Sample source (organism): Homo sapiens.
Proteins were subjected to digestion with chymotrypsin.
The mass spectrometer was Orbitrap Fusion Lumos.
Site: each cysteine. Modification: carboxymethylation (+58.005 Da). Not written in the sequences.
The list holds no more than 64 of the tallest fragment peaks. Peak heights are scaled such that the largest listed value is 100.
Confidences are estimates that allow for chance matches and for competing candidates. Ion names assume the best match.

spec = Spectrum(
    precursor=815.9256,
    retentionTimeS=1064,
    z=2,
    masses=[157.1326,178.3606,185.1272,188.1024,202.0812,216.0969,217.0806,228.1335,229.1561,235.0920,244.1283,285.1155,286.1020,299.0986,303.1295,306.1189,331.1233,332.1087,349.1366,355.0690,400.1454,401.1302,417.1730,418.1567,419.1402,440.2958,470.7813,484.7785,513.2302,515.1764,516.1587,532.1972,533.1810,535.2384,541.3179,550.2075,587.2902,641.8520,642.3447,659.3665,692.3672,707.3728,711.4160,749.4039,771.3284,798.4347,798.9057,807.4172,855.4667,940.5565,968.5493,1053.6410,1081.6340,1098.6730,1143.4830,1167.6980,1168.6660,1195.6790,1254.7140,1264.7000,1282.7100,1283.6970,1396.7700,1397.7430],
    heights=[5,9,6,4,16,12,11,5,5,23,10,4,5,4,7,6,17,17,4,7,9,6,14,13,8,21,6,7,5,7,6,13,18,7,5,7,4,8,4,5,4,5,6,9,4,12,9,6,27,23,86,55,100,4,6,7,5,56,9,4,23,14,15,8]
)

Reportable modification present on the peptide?
Nope.

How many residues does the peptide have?
It has 16 residues.

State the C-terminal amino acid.
D, aspartate.

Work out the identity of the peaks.
235.0920: y2 +TD; 349.1366: y3 +N; 550.2075: y5 +NS; 185.1272: b2 +AL; 440.2958: b4 +VR; 711.4160: b7 +PSS; 798.4347: b8 +S; 855.4667: b9 +G; 968.5493: b10 +L; 484.7785: b10++; 1081.6340: b11 +I; 541.3179: b11++; 1195.6790: b12 +N; 1282.7100: b13 +S; 641.8520: b13++; 1396.7700: b14 +N; 749.4039: b15++ +T; 217.0806: y2-H2O; 331.1233: y3-H2O; 332.1087: y3-NH3; 418.1567: y4-H2O; 419.1402: y4-NH3; 532.1972: y5-H2O; 533.1810: y5-NH3; 1264.7000: b13-H2O; 157.1326: a2; 940.5565: a10; 1053.6410: a11; 1254.7140: a13; 807.4172: precursor-NH3++; 188.1024: int NT-CO; 202.0812: int NS; 216.0969: int NT; 228.1335: int IN; 303.1295: int SNT; 417.1730: int NSNT

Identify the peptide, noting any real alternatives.
  ALVRPSSSGLINSNTD (prob. 99%)